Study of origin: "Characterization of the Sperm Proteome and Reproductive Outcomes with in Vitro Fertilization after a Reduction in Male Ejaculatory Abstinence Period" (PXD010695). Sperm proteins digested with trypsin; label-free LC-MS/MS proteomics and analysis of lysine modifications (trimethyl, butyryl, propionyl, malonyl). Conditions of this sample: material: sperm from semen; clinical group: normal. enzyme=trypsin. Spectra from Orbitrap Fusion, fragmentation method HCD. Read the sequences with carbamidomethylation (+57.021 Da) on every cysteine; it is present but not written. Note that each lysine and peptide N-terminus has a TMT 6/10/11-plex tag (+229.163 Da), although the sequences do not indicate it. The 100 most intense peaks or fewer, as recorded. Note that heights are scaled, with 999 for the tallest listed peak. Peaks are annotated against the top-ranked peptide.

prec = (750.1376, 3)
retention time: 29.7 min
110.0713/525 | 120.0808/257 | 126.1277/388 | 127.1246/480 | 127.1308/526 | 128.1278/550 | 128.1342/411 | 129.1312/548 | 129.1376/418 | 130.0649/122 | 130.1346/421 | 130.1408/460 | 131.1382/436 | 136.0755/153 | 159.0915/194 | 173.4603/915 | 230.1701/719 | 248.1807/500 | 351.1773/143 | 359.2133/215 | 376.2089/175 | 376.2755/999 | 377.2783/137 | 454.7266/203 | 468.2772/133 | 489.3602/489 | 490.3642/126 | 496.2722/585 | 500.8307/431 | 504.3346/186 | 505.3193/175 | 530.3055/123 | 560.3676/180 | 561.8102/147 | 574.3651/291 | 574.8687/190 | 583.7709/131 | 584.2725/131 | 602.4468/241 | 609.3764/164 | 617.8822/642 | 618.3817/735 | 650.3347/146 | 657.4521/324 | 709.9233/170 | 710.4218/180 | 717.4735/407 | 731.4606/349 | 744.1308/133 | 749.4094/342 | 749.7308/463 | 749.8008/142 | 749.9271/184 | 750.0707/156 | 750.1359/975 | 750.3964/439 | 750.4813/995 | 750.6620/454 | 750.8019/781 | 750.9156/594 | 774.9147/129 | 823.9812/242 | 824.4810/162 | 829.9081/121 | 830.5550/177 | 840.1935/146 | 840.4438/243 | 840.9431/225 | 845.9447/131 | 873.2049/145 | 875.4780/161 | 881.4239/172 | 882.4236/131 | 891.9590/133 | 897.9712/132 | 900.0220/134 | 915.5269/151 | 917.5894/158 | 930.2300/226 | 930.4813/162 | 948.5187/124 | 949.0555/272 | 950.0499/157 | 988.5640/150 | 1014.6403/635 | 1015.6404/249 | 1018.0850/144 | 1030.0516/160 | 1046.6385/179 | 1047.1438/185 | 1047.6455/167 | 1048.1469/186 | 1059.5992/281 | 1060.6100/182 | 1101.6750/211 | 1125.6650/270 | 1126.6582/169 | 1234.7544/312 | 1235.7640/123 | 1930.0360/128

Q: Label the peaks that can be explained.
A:
- imm. F, 120.0808
- reporter ion, 126.1277
- reporter ion, 127.1246
- reporter ion, 127.1308
- reporter ion, 128.1278
- reporter ion, 128.1342
- reporter ion, 129.1312
- reporter ion, 129.1376
- reporter ion, 130.1346
- reporter ion, 130.1408
- reporter ion, 131.1382
- cleaved tag, 230.1701
- y1+, 376.2755
- y1+ isotope, 377.2783
- y2+, 489.3602
- y2+ isotope, 490.3642
- b5++, 500.8307
- b6++, 574.3651
- b6++ isotope, 574.8687
- y3+, 602.4468
- b7-NH3++, 609.3764
- b7++, 617.8822
- b7++ isotope, 618.3817
- b9++, 709.9233
- b9++ isotope, 710.4218
- y4+, 717.4735
- prec-H2O+++, 744.1308
- prec+++, 750.1359
- b11++, 823.9812
- b11++ isotope, 824.4810
- y5+, 830.5550
- y6+, 917.5894
- y7+, 1014.6403
- y7+ isotope, 1015.6404
- y8+, 1101.6750
- b7+, 1234.7544
- b7+ isotope, 1235.7640

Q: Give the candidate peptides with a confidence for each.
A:
#1 KLAQTFSPSIDILK | confident

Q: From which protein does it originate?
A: Threonine synthase-like 1 (THNSL1, Q8IYQ7), residues 555 to 568.

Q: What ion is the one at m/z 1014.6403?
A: The signal at m/z 1014.6403 is annotated y7+: the last 7 residues (PSIDILK), charge 1+.

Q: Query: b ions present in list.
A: b5, b6, b7, b9 and b11.

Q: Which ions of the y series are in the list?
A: y1, y2, y3, y4, y5, y6, y7 and y8.